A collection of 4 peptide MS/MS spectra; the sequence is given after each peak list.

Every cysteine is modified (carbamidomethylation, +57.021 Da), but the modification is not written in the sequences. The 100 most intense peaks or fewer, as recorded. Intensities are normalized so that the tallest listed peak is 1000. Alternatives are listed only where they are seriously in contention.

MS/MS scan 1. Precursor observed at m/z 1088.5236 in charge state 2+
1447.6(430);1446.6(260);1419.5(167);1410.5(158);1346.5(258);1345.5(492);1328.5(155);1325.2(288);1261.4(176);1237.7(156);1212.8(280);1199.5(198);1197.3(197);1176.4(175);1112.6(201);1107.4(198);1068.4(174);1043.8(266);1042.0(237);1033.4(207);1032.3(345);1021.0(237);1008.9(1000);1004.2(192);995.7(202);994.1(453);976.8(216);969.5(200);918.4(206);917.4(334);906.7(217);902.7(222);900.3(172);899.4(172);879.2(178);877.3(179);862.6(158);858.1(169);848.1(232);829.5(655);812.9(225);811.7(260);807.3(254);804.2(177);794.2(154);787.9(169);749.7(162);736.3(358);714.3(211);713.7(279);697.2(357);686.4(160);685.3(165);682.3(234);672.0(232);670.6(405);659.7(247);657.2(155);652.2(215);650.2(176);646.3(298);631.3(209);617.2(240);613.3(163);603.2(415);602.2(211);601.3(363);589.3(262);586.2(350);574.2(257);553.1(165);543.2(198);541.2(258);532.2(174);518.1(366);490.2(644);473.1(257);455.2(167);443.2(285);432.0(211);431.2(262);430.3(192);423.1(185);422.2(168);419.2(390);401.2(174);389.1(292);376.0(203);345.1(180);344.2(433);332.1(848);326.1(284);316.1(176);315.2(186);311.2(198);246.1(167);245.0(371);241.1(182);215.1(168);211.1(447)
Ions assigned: y3+ +TQK at 376.0, y4+ +N at 490.2, y5+ +L at 603.2, y8+ +GAW at 917.4, y9+ +N(+0.98) at 1032.3, y10++ +D at 574.2, y12+ +PT at 1345.5, y13+ +T at 1446.6, b4+ at 389.1, b5+ +E at 518.1, b6+ +V at 617.2, y4-NH3+ at 473.1, y5-NH3+ at 586.2, y8-H2O+ at 899.4, y12-NH3+ at 1328.5, a6+ at 589.3, y8+ M+1 at 918.4, y9+ M+1 at 1033.4, y12+ M+1 at 1346.5
Best match: VSSDEVITPTDN(+0.98)GAWLNTQK
Assignment confidence: good

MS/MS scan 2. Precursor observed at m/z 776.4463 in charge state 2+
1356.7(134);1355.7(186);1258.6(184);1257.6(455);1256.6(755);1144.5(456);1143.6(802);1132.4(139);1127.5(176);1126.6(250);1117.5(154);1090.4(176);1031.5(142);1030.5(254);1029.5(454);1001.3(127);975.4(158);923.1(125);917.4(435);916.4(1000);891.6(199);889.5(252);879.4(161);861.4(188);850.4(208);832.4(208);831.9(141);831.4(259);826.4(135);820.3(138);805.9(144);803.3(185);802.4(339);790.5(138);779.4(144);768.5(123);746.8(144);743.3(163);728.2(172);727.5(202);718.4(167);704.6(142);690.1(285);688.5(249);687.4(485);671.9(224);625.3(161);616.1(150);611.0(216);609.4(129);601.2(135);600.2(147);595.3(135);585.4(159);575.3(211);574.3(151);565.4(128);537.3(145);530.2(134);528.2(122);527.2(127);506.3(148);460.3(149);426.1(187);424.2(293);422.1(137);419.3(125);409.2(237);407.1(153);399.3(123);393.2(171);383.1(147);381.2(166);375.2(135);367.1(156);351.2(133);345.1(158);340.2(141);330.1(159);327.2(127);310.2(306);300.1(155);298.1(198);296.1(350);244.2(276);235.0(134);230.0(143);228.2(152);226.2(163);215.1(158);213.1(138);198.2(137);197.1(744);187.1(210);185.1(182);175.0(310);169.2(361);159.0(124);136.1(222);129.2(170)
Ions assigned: y1+ +R at 175.0, y3+ +AV at 345.1, y5+ +TQ at 574.3, y6+ +L at 687.4, y7+ +D at 802.4, y8+ +N at 916.4, y9+ +I at 1029.5, y10+ +N at 1143.6, y11+ +L at 1256.6, y12+ +V at 1355.7, b2+ +VP at 197.1, b3+ +V at 296.1, b4+ +L at 409.2, y3-H2O+ at 327.2, a2+ at 169.2, a4+ at 381.2, b5-NH3+ or y9-H2O++ at 506.3, y6+ M+1 at 688.5, y7+ M+1 at 803.3, y8+ M+1 at 917.4, y9+ M+1 at 1030.5, y10+ M+1 at 1144.5, y11+ M+1 at 1257.6, y12+ M+1 at 1356.7
Best match: VPVLNINDLTQAVR
Assignment confidence: firm

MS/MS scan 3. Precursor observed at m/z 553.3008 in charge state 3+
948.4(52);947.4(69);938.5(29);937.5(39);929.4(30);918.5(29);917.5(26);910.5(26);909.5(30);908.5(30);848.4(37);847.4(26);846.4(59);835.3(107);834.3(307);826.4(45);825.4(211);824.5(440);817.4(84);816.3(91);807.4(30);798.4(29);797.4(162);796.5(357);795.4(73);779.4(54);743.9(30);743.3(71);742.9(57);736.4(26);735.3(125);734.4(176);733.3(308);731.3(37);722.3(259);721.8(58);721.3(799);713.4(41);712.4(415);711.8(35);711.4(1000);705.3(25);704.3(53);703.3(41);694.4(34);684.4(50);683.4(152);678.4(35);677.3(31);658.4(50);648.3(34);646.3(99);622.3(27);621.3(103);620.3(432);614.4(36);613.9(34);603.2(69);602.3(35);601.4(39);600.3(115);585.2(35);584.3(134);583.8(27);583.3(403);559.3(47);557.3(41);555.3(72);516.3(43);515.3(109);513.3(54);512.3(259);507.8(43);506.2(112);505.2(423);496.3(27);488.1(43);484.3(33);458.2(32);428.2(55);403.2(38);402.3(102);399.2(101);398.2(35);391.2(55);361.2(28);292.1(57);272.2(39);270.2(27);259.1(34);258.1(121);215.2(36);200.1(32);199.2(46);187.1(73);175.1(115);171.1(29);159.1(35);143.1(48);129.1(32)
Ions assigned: y1+ +R at 175.1, y3+ +SE at 391.2, y4+ +N at 505.2, y5+ +N(+0.98) at 620.3, y6+ +T at 721.3, y7+ +L at 834.3, y8+ +I at 947.4, b2+ +RL at 270.2, b3+ +E at 399.2, b4+ +I at 512.3, b5+ +A at 583.3, b6+ +Q at 711.4, b7+ +I at 824.5, b8+ +L at 937.5, y5-NH3+ at 603.2, y6-NH3+ at 704.3, y7-H2O+ at 816.3, b13-H2O++ at 733.3, a1+ at 129.1, a6+ at 683.4, y4+ M+1 at 506.2, b4+ M+1 at 513.3, y5+ M+1 at 621.3, y6-NH3+ M+1 at 705.3, b7+ M+1 at 825.4, y7+ M+1 at 835.3, b8+ M+1 at 938.5, y8+ M+1 at 948.4
Best match: RLEIAQILTN(+0.98)NSER
Assignment confidence: good
Other possibilities: RLEIAQILTNN(+0.98)SER [speculative]

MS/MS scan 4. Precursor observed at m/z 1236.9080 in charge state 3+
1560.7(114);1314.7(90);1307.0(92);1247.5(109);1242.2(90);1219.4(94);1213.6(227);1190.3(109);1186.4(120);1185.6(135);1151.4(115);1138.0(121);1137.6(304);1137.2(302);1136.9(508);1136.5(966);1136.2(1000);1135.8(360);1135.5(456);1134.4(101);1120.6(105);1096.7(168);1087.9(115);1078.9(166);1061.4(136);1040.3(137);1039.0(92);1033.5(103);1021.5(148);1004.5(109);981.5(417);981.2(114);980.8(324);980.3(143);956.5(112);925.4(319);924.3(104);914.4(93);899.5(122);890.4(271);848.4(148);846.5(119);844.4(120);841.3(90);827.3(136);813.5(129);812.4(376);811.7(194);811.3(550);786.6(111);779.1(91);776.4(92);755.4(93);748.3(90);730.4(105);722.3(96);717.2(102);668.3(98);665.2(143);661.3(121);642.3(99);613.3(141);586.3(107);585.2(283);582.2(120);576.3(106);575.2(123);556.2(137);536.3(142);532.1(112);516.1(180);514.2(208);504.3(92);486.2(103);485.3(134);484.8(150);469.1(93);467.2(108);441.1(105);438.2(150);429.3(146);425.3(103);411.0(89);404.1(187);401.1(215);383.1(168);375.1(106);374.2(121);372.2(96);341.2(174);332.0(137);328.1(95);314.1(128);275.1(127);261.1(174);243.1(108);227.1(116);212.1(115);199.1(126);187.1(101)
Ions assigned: y2+ +QK at 275.1, y3+ +Y at 438.2, y4+ +F at 585.2, y6+ +PE at 811.3, y7+ +N at 925.4, y9+ +FL at 1185.6, y10+ +E at 1314.7, y14++ at 844.4, b2+ +EM at 261.1, b3+ +A at 332.0, b15++ at 890.4, b4-H2O+ at 401.1, b5-H2O+ at 514.2, a7+ at 748.3, y4+ M+1 at 586.3, y9+ M+1 at 1186.4
Best match: EMASILMGEFQHYQIIEGDSNEFLNPEFYQK with an M+1 precursor
Assignment confidence: firm

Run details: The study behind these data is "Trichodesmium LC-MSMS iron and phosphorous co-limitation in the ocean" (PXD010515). organism=Trichodesmium erythraeum IMS101. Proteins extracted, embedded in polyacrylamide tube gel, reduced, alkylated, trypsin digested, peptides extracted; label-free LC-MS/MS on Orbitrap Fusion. Proteolysis: trypsin. Measured on Orbitrap Fusion. Low-resolution MS/MS; allow 0.5 m/z on fragment masses.